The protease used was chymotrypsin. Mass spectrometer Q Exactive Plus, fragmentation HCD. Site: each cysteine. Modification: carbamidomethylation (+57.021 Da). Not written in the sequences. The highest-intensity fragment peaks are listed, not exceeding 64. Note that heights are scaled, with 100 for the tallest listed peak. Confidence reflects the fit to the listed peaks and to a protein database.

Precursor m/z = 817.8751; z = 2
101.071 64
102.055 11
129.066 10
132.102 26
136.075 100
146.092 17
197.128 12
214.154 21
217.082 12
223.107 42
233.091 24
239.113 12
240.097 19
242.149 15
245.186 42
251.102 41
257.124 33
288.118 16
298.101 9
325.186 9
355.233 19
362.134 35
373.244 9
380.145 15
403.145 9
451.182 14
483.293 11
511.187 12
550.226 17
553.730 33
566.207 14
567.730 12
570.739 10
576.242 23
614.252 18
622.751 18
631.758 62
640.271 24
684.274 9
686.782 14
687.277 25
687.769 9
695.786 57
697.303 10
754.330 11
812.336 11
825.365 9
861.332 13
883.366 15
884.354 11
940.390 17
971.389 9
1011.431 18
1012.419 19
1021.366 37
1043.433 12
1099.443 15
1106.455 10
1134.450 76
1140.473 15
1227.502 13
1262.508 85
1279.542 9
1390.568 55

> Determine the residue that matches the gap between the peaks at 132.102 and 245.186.
The residue mass of leucine or isoleucine (L/I) is 113.084, which matches the gap of 113.084.

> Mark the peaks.
y_1 132.102
y_2 245.186
y_3 373.244
b_2 251.102
b_3 380.145
b_4 451.182
b_5 566.207
b_8 861.332
b_9 1021.366
b_9++ 511.187
b_10 1134.450
b_10++ 567.730
b_11 1262.508
b_11++ 631.758
b_12 1390.568
b_12++ 695.786
y_3-H2O 355.233
y_4-H2O 483.293
b_2-H2O 233.091
b_3-H2O 362.134
b_11-H2O++ 622.751
b_12-H2O++ 686.782
b_12-NH3++ 687.277
a_2 223.107
a_10 1106.455
internal IQ-CO 214.154
internal SE 217.082
internal IQ 242.149
internal QQ 257.124
internal SEA 288.118
internal SEAD 403.145
immonium Q 101.071
immonium E 102.055
immonium Y 136.075

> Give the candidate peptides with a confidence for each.
YSEADASHCIQQIL
How sure: 0.99
Runners-up: -